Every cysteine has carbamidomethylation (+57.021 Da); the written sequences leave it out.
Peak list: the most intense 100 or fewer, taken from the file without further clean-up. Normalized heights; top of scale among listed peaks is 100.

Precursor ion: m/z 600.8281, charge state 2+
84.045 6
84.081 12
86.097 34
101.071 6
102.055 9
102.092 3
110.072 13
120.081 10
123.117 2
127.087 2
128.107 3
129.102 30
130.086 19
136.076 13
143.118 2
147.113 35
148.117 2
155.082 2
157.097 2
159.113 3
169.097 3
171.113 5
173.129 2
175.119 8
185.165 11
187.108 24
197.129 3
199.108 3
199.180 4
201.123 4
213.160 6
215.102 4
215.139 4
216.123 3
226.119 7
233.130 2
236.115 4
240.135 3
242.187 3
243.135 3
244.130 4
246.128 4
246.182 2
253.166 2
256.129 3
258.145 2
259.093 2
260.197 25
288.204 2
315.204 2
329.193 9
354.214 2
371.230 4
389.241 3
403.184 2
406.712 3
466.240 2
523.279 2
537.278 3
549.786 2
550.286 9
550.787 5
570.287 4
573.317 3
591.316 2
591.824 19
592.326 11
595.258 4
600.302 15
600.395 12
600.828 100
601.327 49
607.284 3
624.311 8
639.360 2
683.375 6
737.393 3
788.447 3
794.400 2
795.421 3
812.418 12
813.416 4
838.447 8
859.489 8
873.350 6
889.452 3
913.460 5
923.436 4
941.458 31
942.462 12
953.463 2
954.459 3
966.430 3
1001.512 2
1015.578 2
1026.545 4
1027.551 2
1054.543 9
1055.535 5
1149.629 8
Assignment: [Acetyl]-LREEIEELK, probability 65%
Observed mass: 1199.642 Da
Explained peaks: imm. E-H2O (84.045), imm. K-NH3 (84.081), imm. L/I (86.097), imm. E (102.055), a1 (128.107), y1-H2O (129.102), y1-NH3 (130.086), y1 (147.113), y1 isotope (148.117), y2-H2O (242.187), y2 (260.197), y3-H2O (371.230), y3 (389.241), b6++ (406.712), y8++ (523.279), b4 (570.287), prec-H2O++ (591.824), prec-H2O++ isotope (592.326), prec++ (600.828), prec++ isotope (601.327), b5 (683.375), b6-H2O (794.400), b6 (812.418), b6 isotope (813.416), y7 (889.452), a7 (913.460), b7-H2O (923.436), b7 (941.458), b7 isotope (942.462), a8 (1026.545), a8 isotope (1027.551), b8 (1054.543)

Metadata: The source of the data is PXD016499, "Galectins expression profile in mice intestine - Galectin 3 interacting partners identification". Sample from Mus musculus. The study asks whether glycolipid- and galectin-driven (GL-Lect) endocytosis operates in mouse intestinal enterocytes. Galectins in jejunum enterocyte lysates were enriched with lactose beads and identified by MS. His-tagged galectin-3 bound to jejunum (versus PBS alone) was pulled down with Ni-NTA to identify its binding partners. Protein cleavage by trypsin. Method used for fragmentation: HCD.